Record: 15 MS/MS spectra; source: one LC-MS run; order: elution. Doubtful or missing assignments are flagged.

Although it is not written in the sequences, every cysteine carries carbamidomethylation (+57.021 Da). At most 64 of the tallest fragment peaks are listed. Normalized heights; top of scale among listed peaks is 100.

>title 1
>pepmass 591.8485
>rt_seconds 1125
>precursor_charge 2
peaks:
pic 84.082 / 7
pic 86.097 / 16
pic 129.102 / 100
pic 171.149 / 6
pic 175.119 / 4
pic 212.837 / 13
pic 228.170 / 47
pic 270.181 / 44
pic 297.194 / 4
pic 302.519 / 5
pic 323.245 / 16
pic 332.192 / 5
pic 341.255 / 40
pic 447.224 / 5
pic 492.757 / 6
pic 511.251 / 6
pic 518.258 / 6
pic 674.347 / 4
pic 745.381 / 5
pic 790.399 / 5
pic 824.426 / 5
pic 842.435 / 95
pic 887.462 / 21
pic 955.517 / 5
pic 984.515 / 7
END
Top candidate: VKIPAGVADGQK (firm, 99%)
Modified residues: none
Error: +4.8 ppm
Intensity explained: 76%
Cleavages seen: 7 of 11
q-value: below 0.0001
Observed mass: 1181.682 Da
Residues whose order the peaks leave open: V1-K2, G6-V7, G10-K12
Annotated peaks: 84.082: Imm-K-NH3, 86.097: Imm-L/I, 129.102: y1-H2O, 228.170: b2, 323.245: b3-H2O, 332.192: y3, 341.255: b3, 447.224: y4, 511.251: internal PAGVAD, 518.258: y5, 674.347: y7, 745.381: y8, 824.426: y9-H2O, 842.435: y9, 955.517: y10

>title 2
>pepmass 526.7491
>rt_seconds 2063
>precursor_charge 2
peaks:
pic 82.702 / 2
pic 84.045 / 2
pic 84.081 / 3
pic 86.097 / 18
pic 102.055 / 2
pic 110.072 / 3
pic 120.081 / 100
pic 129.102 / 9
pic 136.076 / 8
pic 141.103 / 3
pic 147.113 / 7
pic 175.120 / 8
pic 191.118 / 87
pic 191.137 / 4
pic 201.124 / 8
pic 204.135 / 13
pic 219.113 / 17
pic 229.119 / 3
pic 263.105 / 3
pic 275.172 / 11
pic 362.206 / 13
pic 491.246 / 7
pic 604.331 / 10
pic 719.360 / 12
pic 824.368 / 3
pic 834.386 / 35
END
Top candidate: AFDDLESAGK (firm, 99%)
Modified residues: none
Error: +1.4 ppm
Intensity explained: 92%
Cleavages seen: 8 of 9
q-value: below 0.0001
Observed mass: 1051.484 Da
Residues whose order the peaks leave open: A1-F2
Annotated peaks: 84.045: Imm-E-H2O, 84.081: Imm-K-NH3, 86.097: Imm-L/I, 102.055: Imm-E, 120.081: Imm-F, 129.102: y1-H2O, 147.113: y1, 191.118: a2, 201.124: internal DL-CO, 204.135: y2, 219.113: b2, 229.119: internal DL, 263.105: internal FD, 275.172: y3, 362.206: y4, 491.246: y5, 604.331: y6, 719.360: y7, 834.386: y8

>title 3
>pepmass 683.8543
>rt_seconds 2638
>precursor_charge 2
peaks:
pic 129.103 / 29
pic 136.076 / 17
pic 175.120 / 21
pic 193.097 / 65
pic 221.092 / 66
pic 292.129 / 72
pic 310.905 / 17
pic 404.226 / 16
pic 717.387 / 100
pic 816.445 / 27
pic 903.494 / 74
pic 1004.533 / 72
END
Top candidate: GYAATSVAEITQR (firm, 99%)
Modified residues: none
Error: +3.8 ppm
Intensity explained: 92%
Cleavages seen: 8 of 12
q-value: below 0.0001
Observed mass: 1365.694 Da
Residues whose order the peaks leave open: G1-Y2, A8-I10, T11-Q12
Annotated peaks: 136.076: Imm-Y, 175.120: y1, 193.097: a2, 221.092: b2, 292.129: b3, 404.226: y3, 717.387: y6, 816.445: y7, 903.494: y8, 1004.533: y9

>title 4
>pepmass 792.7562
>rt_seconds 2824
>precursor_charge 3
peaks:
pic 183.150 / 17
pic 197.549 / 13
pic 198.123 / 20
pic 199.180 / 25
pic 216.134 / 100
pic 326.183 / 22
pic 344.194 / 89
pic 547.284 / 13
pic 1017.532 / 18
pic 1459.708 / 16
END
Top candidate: SKQPPIIAELGRPETPDETAAR (tentative, 60%)
Observed mass: 2375.247 Da
Annotated peaks: 198.123: b2-H2O, 216.134: b2, 326.183: b3-H2O, 344.194: b3, 547.284: y5

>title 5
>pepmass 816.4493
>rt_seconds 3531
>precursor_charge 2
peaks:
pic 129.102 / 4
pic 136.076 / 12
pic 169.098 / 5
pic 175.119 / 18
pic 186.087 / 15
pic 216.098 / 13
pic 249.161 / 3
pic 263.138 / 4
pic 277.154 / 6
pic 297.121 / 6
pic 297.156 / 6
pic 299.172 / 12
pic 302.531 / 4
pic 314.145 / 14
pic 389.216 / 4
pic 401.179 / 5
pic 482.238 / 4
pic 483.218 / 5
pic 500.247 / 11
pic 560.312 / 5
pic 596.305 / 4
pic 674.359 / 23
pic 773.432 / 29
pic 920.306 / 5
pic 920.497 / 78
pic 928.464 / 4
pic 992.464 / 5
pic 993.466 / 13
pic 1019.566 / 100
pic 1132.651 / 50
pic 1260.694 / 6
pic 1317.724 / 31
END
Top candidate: VSQGQIVFVNSGAGLR (firm, 99%)
Modified residues: none
Error: +3.0 ppm
Intensity explained: 85%
Cleavages seen: 8 of 15
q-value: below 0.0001
Observed mass: 1630.884 Da
Residues whose order the peaks leave open: V1-Q3, G4-Q5, S11-L15
Annotated peaks: 169.098: b2-H2O, 175.119: y1, 186.087: internal QG, 216.098: internal SQ, 297.156: b3-H2O, 299.172: internal GQI, 314.145: internal QGQ, 401.179: internal SQGQ, 482.238: b5-H2O, 483.218: b5-NH3, 500.247: b5, 560.312: y6, 596.305: b6-NH3, 674.359: y7, 773.432: y8, 920.497: y9, 1019.566: y10, 1132.651: y11, 1317.724: y13

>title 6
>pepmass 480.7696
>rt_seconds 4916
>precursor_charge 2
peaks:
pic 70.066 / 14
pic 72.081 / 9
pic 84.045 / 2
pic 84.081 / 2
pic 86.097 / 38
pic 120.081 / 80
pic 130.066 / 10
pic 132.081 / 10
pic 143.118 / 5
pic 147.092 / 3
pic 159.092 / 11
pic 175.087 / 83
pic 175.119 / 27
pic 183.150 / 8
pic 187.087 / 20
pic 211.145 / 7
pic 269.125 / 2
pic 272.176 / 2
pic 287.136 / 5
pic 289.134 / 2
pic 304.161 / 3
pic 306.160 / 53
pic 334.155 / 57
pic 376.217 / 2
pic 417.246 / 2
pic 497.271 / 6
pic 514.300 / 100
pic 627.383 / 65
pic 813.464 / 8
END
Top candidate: FWLPIER (firm, 99%)
Modified residues: none
Error: +1.8 ppm
Intensity explained: 77%
Cleavages seen: 6 of 6
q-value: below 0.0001
Observed mass: 959.525 Da
Residues whose order the peaks leave open: none
Annotated peaks: 70.066: Imm-P, 84.045: Imm-E-H2O, 86.097: Imm-L/I, 120.081: Imm-F, 159.092: Imm-W, 175.119: y1, 183.150: internal LP-CO, 211.145: internal LP, 287.136: y2-NH3, 304.161: y2, 306.160: a2, 334.155: b2, 417.246: y3, 497.271: y4-NH3, 514.300: y4, 627.383: y5, 813.464: y6

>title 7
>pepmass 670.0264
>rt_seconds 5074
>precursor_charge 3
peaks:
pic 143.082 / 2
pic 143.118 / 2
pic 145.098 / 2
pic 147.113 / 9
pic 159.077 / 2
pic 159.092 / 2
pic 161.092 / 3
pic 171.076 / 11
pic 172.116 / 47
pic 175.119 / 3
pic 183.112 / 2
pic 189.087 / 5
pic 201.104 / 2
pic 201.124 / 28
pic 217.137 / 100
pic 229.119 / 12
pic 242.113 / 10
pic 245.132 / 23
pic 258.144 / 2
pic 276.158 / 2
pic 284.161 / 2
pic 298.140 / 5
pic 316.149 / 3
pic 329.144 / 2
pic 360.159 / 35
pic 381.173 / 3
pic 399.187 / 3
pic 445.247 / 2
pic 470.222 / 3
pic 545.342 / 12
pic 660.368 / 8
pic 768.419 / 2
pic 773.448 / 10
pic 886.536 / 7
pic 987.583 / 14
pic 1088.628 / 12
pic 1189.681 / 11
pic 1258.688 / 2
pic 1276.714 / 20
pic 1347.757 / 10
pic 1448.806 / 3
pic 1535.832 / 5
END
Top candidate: MLDISTASTTTLIDRLEK (firm, 99%)
Modified residues: none
Error: +0.8 ppm
Intensity explained: 81%
Cleavages seen: 15 of 17
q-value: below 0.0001
Observed mass: 2007.057 Da
Residues whose order the peaks leave open: M1-L2, R15-L16
Annotated peaks: 147.113: y1, 159.077: internal AS, 161.092: internal ST-CO, 171.076: internal ST-H2O, 183.112: internal IS-H2O, 189.087: internal ST, 201.124: internal IS, 217.137: a2, 229.119: internal LD, 245.132: b2, 258.144: y2-H2O, 276.158: y2, 298.140: internal DIS-H2O, 316.149: internal DIS, 360.159: b3, 545.342: y4, 660.368: y5, 768.419: y14^2, 773.448: y6, 886.536: y7, 987.583: y8, 1088.628: y9, 1189.681: y10, 1276.714: y11, 1347.757: y12, 1448.806: y13, 1535.832: y14

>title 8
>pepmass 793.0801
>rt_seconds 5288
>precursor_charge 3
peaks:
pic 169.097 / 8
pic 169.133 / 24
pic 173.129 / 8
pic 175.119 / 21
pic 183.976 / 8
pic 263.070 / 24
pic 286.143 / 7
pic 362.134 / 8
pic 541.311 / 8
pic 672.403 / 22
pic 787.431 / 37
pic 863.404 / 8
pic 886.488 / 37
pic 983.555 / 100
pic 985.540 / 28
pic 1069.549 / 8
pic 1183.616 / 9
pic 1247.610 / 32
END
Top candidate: GDLVRPTFVM(+15.99)DFPVDTSPLVR (good, 90%)
Modified residues: oxidation on M10
Error: +1.6 ppm
Intensity explained: 82%
Cleavages seen: 9 of 20
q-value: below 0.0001
Observed mass: 2376.218 Da
Residues whose order the peaks leave open: G1-L3, V4-R5, P6-F8, M10-D11, P13-V14, T16-V20
Annotated peaks: 175.119: y1, 263.070: internal M(+15.99)D, 286.143: b3, 541.311: b5, 672.403: y6, 787.431: y7, 886.488: b8, 983.555: y9, 985.540: b9, 1183.616: b11-CH4SO, 1247.610: b11

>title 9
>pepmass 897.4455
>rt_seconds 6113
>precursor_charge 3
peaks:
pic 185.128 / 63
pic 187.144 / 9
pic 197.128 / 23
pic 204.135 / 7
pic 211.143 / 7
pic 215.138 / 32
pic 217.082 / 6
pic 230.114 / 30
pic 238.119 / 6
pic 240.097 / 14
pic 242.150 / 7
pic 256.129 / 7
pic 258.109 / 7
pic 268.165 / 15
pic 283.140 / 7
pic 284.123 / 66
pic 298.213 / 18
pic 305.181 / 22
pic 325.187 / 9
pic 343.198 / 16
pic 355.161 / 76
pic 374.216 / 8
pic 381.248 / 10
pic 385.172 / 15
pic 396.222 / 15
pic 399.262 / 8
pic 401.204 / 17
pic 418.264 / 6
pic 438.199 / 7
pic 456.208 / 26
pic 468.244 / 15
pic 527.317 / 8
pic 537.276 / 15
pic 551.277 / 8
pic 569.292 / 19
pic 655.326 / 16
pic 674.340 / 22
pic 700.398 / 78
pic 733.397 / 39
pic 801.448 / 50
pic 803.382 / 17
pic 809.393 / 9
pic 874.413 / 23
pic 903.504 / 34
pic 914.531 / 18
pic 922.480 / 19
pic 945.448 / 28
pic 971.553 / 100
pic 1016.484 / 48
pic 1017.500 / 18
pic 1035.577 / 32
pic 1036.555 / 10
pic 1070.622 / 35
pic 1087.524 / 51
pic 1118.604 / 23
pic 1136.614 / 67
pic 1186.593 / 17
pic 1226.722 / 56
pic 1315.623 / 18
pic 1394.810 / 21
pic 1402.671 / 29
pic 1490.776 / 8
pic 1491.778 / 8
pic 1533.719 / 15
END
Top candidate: LALTQLTDETAMSEVAAAAEHYAQR (firm, 99%)
Modified residues: none
Error: +4.8 ppm
Intensity explained: 28%
Cleavages seen: 16 of 24
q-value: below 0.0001
Observed mass: 2689.315 Da
Residues whose order the peaks leave open: L1-A2, L6-A11, A23-R25
Annotated peaks: 185.128: b2, 242.150: internal VAA, 298.213: b3, 325.187: internal LTQ-H2O, 343.198: internal LTQ, 374.216: y3, 381.248: b4-H2O, 399.262: b4, 527.317: b5, 537.276: y4, 674.340: y5, 803.382: y6, 874.413: y7, 945.448: y8, 1016.484: y9, 1087.524: y10, 1186.593: y11, 1315.623: y12, 1402.671: y13, 1533.719: y14

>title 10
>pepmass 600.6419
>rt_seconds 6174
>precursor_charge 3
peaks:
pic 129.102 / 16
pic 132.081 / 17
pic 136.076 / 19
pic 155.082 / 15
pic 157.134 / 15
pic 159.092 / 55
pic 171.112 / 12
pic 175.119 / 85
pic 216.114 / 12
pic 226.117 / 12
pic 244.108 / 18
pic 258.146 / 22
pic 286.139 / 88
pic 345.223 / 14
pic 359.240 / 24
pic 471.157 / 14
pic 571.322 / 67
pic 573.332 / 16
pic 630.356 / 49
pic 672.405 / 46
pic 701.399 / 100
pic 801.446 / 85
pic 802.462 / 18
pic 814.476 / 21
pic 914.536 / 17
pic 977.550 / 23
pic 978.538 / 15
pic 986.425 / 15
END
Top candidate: GWWEEGQLIAGVDAIR (good, 90%)
Modified residues: none
Error: +2.0 ppm
Intensity explained: 43%
Cleavages seen: 7 of 15
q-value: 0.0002
Observed mass: 1798.904 Da
Residues whose order the peaks leave open: G1-W2, W3-L8, V12-D13, A14-I15
Annotated peaks: 159.092: Imm-W, 175.119: y1, 216.114: a2, 244.108: b2, 359.240: y3, 573.332: y5, 630.356: y6, 701.399: y7, 814.476: y8, 986.425: b8
Probable second peptide in the scan: DGLLEALELAR (2+, m/z 600.34): 286.139: b3, 672.405: y6, 801.446: y7, 914.536: y8

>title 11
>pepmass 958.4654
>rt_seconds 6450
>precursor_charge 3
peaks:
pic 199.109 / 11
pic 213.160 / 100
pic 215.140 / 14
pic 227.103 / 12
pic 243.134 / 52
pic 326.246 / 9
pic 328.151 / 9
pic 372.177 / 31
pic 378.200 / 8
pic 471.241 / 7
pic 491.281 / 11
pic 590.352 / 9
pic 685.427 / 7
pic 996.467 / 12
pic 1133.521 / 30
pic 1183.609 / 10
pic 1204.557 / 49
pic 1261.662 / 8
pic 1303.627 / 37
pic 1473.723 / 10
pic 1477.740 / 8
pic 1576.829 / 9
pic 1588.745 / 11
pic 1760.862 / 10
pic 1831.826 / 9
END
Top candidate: LVLEEPETMATADAVVAHFDELESTR (good, 90%)
Modified residues: none
Error: -2.0 ppm
Intensity explained: 83%
Cleavages seen: 9 of 25
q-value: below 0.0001
Observed mass: 2872.374 Da
Residues whose order the peaks leave open: L1-V2, E4-A10, T11-A12, A14-V15, F19-R26
Annotated peaks: 199.109: internal EP-CO, 213.160: b2, 215.140: internal LE-CO, 227.103: internal EP, 243.134: internal LE, 326.246: b3, 328.151: internal PET, 372.177: internal LEE, 471.241: internal VLEE, 996.467: y8, 1133.521: y9, 1204.557: y10, 1303.627: y11, 1473.723: y13, 1588.745: y14, 1760.862: y16

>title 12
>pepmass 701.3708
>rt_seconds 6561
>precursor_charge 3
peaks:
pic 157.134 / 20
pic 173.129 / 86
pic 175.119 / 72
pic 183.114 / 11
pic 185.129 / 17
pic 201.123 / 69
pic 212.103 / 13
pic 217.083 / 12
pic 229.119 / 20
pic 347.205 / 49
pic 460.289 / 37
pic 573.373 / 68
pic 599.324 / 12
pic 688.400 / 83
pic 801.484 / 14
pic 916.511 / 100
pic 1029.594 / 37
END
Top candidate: SLAGTVSEADAALDLDLLATR (good, 90%)
Modified residues: none
Error: +0.1 ppm
Intensity explained: 97%
Cleavages seen: 9 of 20
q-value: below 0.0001
Observed mass: 2101.091 Da
Residues whose order the peaks leave open: S1-L2, A3-A12, A19-T20
Annotated peaks: 157.134: internal LA-CO, 173.129: a2, 175.119: y1, 183.114: b2-H2O, 185.129: internal LA, 201.123: b2, 217.083: internal SE, 229.119: internal LD, 347.205: y3, 460.289: y4, 573.373: y5, 688.400: y6, 801.484: y7, 916.511: y8, 1029.594: y9

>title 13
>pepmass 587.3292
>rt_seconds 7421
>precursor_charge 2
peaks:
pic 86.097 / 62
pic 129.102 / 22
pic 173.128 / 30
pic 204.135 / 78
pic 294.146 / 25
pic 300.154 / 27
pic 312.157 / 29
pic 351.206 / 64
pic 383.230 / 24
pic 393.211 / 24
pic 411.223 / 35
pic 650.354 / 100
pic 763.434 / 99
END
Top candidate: (-17.03)-QVTVLGEIFGK (firm, 99%)
Modified residues: cyclisation to pyroglutamate on the N-terminus
Error: -0.2 ppm
Intensity explained: 91%
Cleavages seen: 5 of 10
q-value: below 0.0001
Observed mass: 1172.644 Da
Residues whose order the peaks leave open: Q1-T3, G6-I8, G10-K11
Annotated peaks: 86.097: Imm-L/I, 129.102: y1-H2O, 204.135: y2, 294.146: b3-H2O, 312.157: b3, 351.206: y3, 383.230: a4, 393.211: b4-H2O, 411.223: b4, 650.354: y6, 763.434: y7

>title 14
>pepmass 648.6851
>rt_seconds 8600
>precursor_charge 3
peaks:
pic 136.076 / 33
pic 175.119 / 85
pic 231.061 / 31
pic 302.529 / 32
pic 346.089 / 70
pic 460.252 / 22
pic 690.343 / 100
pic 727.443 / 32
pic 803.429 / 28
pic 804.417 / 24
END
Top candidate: DDDVLGYLGGLVTPLLQR (tentative, 60%)
Observed mass: 1943.033 Da
Annotated peaks: 136.076: Imm-Y, 175.119: y1, 231.061: b2, 346.089: b3, 727.443: y6

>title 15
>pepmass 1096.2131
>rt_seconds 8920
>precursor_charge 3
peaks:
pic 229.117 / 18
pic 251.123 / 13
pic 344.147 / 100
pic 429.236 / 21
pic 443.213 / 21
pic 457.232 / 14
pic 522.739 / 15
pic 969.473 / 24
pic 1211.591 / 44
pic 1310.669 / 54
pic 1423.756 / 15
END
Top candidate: LDDIVMFSALSEDDLAQIVELSVDQLHDR (good, 90%)
Modified residues: none
Error: +3.0 ppm
Intensity explained: 92%
Cleavages seen: 7 of 28
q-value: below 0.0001
Observed mass: 3285.617 Da
Residues whose order the peaks leave open: L1-D2, V5-Q17, E20-L21, S22-R29
Annotated peaks: 229.117: b2, 344.147: b3, 429.236: a4, 443.213: internal DDIV, 457.232: b4, 969.473: y8, 1211.591: y10, 1310.669: y11, 1423.756: y12

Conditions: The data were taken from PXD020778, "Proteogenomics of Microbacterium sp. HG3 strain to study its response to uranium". The sample comes from Microbacterium sp. Sample details: strain: HG3. Digestion: trypsin. MS/MS acquired on Q Exactive HF.